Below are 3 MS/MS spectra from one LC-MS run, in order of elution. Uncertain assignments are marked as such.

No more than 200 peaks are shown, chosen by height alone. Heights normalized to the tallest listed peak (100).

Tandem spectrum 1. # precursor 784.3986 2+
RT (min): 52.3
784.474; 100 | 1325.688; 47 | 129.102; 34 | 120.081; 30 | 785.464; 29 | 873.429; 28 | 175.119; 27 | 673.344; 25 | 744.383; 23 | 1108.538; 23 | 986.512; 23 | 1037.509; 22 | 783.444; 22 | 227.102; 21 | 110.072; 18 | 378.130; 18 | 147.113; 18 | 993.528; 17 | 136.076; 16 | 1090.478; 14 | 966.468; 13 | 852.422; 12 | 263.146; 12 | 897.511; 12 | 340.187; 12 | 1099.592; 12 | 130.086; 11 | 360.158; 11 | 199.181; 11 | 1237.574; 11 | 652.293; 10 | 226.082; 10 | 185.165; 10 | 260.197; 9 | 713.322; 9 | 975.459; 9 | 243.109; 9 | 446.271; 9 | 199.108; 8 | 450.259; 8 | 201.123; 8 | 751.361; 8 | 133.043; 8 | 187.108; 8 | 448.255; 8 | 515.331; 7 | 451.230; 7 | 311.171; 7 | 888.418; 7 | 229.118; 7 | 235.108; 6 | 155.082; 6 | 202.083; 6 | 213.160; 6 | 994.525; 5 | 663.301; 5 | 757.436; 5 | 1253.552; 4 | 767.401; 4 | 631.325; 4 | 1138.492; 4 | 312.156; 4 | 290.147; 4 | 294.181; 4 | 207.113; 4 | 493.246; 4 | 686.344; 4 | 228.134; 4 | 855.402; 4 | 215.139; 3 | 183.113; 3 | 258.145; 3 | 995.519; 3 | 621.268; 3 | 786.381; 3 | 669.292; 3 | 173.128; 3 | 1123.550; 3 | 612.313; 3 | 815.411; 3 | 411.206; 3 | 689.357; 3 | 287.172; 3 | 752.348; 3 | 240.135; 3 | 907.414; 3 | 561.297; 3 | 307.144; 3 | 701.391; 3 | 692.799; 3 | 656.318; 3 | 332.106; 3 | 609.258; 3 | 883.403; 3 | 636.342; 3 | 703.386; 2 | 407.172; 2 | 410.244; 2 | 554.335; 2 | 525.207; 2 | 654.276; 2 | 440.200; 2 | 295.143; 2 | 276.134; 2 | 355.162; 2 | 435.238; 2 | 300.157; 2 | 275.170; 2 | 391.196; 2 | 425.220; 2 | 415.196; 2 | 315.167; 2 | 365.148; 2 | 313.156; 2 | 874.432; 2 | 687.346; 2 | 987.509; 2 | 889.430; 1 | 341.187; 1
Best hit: NQPELIEAPLC[Carbamidomethyl]QR
P(correct): 0.99
Mass error: +0.1 ppm
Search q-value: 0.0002
Interpreted peaks:
133.043,immonium C(cam)
175.119,y1
226.082,b2-NH3
243.109,b2
340.187,internal-PEL
341.187,internal-PEL isotope
355.162,internal-QPE
656.318,y5-NH3
673.344,y5
744.383,y6
873.429,y7
874.432,y7 isotope
986.512,y8
987.509,y8 isotope
1099.592,y9
1325.688,y11

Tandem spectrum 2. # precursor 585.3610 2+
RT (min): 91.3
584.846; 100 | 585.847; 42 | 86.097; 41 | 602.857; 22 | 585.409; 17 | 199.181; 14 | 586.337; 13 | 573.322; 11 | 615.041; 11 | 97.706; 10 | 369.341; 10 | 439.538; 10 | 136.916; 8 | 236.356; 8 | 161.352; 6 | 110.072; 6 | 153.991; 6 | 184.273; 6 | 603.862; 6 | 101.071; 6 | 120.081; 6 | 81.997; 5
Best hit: IITRIQAQAR
P(correct): 0.60
Interpreted peaks:
86.097,immonium L/I
101.071,immonium Q
199.181,a2
573.322,y5

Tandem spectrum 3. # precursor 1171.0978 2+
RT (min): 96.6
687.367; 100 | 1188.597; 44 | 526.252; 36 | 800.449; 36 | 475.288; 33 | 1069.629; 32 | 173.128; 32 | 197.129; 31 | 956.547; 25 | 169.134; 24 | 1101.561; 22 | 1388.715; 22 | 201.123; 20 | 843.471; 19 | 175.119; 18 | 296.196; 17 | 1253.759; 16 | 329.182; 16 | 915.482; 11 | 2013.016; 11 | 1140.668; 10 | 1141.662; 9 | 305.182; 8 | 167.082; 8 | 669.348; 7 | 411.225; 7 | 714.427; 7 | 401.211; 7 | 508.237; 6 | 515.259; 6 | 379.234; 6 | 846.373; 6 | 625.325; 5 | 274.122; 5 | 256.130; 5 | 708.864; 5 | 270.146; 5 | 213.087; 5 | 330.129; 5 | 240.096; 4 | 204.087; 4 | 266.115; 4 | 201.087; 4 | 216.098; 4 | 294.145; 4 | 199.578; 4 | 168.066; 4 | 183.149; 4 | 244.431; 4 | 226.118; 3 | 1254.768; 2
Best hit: SLQPVVDDVSLSWDLPDGLSAK
P(correct): 0.90
Mass error: -1.6 ppm
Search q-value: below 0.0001
Interpreted peaks:
169.134,internal-PV-CO
173.128,a2
197.129,internal-PV
201.123,b2
213.087,internal-PD
226.118,internal-QP
296.196,internal-PVV
305.182,y3
329.182,b3
330.129,internal-VDD
411.225,internal-PVVD
475.288,y5
526.252,internal-PVVDD
687.367,y7
800.449,y8
915.482,y9
1101.561,y10
1188.597,y11
1388.715,y13
2013.016,y19

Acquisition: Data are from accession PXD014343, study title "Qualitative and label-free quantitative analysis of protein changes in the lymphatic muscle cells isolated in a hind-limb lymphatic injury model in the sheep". The sample was taken from Ovis aries. Sample details: material: primary lymphatic muscle cells (cultured); medium: DMEM high glucose with 10% fetal bovine serum; pooling: cells pooled from three sheep by leg of origin. The enzyme used for digestion was trypsin. These spectra were measured on Q Exactive.